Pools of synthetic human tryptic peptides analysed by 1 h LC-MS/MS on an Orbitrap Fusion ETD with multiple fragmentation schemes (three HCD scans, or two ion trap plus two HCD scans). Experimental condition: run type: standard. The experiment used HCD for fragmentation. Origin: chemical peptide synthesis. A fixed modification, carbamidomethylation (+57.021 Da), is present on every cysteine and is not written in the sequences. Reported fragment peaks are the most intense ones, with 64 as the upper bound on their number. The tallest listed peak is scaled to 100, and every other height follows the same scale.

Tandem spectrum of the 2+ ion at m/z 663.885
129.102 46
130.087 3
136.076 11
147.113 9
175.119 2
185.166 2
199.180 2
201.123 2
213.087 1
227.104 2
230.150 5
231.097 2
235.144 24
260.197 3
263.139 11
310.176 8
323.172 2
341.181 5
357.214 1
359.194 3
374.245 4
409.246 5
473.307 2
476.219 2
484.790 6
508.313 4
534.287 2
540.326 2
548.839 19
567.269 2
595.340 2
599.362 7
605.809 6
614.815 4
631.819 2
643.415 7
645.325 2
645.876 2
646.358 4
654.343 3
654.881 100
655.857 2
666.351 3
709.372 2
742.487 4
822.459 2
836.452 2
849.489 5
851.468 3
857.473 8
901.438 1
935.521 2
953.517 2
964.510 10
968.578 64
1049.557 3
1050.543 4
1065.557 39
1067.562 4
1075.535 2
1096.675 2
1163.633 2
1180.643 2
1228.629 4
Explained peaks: 147.113 [y1 +K]; 260.197 [y2 +I]; 374.245 [y3 +N]; 473.307 [y4 +V]; 643.415 [y6 +GL]; 742.487 [y7 +V]; 968.578 [y9 +PE]; 484.790 [y9(2+)]; 1096.675 [y10 +K]; 548.839 [y10(2+)]; 599.362 [y11(2+) +T]; 231.097 [b2 +ET]; 359.194 [b3 +K]; 953.517 [b9]; 1067.562 [b10 +N]; 534.287 [b10(2+)]; 1180.643 [b11 +I]; 129.102 [y1-H2O]; 130.087 [y1-NH3]; 357.214 [y3-NH3]; 540.326 [y10-NH3(2+)]; 213.087 [b2-H2O]; 341.181 [b3-H2O]; 567.269 [b5-H2O]; 666.351 [b6-H2O]; 836.452 [b8-H2O]; 935.521 [b9-H2O]; 1049.557 [b10-H2O]; 1050.543 [b10-NH3]; 1163.633 [b11-NH3]; 654.881 [precursor-H2O(2+)]; 227.104 [int PE]; 230.150 [int TK]; 595.340 [int PEVGLV]
Best match: ETKPEVGLVNIK, probability 99%
PTMs: none | Chemical formula: C59H103N15O19 | Calculated mass: 1325.7555 Da | Explained intensity: 65% | Residues the ladder does not order: P4-E5, G7-L8